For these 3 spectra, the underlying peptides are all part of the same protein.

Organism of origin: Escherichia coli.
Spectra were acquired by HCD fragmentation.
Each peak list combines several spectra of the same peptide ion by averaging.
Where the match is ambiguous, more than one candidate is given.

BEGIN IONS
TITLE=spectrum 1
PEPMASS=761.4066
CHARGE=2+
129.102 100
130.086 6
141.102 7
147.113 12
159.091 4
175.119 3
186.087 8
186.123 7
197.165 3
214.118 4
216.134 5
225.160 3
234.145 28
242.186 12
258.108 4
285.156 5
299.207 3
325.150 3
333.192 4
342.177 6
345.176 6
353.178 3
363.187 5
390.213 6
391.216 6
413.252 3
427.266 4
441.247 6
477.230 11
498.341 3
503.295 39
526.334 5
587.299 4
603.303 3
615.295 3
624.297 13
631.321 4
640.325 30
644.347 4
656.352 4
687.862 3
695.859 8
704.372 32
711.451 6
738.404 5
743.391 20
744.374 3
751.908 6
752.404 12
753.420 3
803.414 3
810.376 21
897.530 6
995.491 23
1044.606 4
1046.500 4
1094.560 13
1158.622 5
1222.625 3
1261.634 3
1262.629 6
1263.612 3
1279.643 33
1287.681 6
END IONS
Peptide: IKGQVK[Carboxymethyl]WFNESK
Reliability: very strong, 99%
Explained peaks:
129.102	y1-H2O
130.086	y1-NH3
147.113	y1
159.091	imm. W
216.134	y2-H2O
225.160	b2-NH3
234.145	y2
242.186	b2
285.156	internal GQV
299.207	b3
345.176	y3-H2O
363.187	y3
413.252	internal KGQV
427.266	b4
441.247	b7-NH3++
477.230	y4
498.341	a5
526.334	b5
603.303	y9-H2O++
624.297	y5
695.859	y11-H2O++
752.404	precursor-H2O++
810.376	y6

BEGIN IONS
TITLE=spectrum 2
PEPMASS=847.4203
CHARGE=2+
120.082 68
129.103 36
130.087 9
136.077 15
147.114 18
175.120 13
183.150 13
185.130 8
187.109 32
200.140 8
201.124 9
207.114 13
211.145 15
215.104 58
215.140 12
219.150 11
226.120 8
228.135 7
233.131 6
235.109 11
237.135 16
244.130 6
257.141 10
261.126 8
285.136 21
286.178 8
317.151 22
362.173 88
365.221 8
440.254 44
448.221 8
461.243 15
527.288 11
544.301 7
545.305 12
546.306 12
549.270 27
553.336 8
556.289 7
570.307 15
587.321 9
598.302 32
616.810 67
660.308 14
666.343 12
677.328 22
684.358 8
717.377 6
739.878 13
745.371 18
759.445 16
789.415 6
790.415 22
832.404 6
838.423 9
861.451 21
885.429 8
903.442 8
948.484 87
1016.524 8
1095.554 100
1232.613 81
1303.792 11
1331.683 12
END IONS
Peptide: DVFVHFSAIQGNGFK[Formyl]
Reliability: very strong, 99%
Explained peaks:
120.082	imm. F
187.109	a2
215.104	b2
362.173	b3
461.243	b4
570.307	a5
598.302	b5
717.377	a6
745.371	b6
832.404	b7
838.423	precursor-H2O++
885.429	b8-H2O
903.442	b8
1016.524	b9

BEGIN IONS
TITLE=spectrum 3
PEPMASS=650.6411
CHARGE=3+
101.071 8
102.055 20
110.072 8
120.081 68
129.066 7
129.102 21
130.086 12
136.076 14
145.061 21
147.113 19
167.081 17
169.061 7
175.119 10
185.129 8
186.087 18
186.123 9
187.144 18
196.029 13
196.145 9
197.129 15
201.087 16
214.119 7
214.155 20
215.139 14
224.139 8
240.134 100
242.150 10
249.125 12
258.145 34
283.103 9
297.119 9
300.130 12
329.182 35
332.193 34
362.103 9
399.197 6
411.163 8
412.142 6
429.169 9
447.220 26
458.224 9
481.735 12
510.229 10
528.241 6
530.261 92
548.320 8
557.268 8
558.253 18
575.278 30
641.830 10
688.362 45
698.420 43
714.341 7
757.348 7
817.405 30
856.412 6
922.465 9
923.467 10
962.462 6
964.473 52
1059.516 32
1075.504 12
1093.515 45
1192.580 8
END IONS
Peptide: TLAE[Carboxy]GQNVEFEIQDGQK
Reliability: very strong, 98%
Explained peaks:
101.071	imm. Q
102.055	imm. E
120.081	imm. F
129.102	y1-H2O
130.086	y1-NH3
147.113	y1
187.144	a2
197.129	b2-H2O
215.139	b2
258.145	y2-NH3
300.130	internal GQN
332.193	y3
399.197	internal GQNV
429.169	internal QDGQ
447.220	y4
557.268	y5-H2O
558.253	y5-NH3
575.278	y5
688.362	y6
817.405	y7
964.473	y8
1075.504	y9-H2O
1093.515	y9
1192.580	y10

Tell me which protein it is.
Cold shock-like protein CspC (cspC, P0A9Y6).

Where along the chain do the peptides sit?
IKGQVKWFNESK (4-15), DVFVHFSAIQGNGFK (28-42), TLAEGQNVEFEIQDGQK (43-59).

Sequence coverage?
Coverage = 44/69 residues = 64%.